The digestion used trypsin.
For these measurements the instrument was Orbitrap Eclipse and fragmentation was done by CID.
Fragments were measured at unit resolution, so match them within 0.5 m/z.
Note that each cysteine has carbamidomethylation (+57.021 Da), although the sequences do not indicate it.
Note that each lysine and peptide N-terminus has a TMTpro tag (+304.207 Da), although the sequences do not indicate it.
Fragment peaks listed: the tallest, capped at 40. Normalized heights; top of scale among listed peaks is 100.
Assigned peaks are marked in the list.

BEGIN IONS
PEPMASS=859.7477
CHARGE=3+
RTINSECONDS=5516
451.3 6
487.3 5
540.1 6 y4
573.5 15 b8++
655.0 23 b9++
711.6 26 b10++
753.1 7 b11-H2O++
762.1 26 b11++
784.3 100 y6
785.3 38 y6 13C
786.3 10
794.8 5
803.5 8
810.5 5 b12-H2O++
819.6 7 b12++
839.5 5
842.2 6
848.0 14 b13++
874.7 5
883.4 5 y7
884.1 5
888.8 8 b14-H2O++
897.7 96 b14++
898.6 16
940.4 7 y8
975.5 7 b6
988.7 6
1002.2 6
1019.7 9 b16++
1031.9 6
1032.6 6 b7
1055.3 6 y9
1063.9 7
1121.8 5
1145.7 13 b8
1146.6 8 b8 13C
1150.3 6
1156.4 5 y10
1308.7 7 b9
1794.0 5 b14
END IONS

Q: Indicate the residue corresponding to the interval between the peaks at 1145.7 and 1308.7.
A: Gap: 163.0 | Match: tyrosine (Y) | Residue mass: 163.1

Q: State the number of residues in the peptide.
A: 20 residues in total.

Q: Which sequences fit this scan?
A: IQSNVEGLYLTDGVPFSCCN - 0.99